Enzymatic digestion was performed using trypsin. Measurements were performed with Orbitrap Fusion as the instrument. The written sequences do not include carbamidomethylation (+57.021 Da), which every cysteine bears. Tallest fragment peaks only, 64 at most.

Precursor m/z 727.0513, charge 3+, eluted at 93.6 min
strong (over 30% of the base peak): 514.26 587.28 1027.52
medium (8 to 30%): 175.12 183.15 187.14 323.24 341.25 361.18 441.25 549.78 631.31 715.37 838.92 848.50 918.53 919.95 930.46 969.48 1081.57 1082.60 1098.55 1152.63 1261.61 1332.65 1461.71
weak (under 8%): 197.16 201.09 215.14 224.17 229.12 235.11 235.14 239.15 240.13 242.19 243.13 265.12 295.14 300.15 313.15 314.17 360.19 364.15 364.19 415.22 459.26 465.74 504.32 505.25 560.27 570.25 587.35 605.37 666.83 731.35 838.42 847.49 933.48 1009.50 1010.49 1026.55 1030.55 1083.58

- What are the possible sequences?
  {"KLVYTIEAYAPSQKPEGER": "99%"}

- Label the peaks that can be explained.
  [(175.12, "y1"), (187.14, "TI-CO internal"), (201.09, "EA internal"), (215.14, "TI internal"), (224.17, "b2-H2O"), (235.11, "AY internal"), (242.19, "b2"), (243.13, "IE internal"), (265.12, "YT internal"), (295.14, "PSQ-H2O internal"), (313.15, "PSQ internal"), (314.17, "IEA internal"), (323.24, "b3-H2O"), (341.25, "b3"), (361.18, "y3"), (364.15, "EAY internal"), (364.19, "VYT internal"), (415.22, "TIEA internal"), (441.25, "PSQK internal"), (465.74, "y8++"), (504.32, "b4"), (505.25, "y9-H2O++"), (514.26, "y9++"), (549.78, "y10++"), (570.25, "y5-NH3"), (587.28, "y5"), (605.37, "b5"), (631.31, "y11++"), (666.83, "y12++"), (715.37, "y6"), (731.35, "y13++"), (838.42, "y15++"), (838.92, "y15++ isotope"), (847.49, "b7"), (918.53, "b8"), (919.95, "y16++"), (930.46, "y8"), (969.48, "y17++"), (1009.50, "y9-H2O"), (1010.49, "y9-NH3"), (1027.52, "y9"), (1098.55, "y10"), (1152.63, "b10"), (1261.61, "y11"), (1332.65, "y12"), (1461.71, "y13")]

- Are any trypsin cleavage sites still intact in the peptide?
  1; cleavage was missed after K1.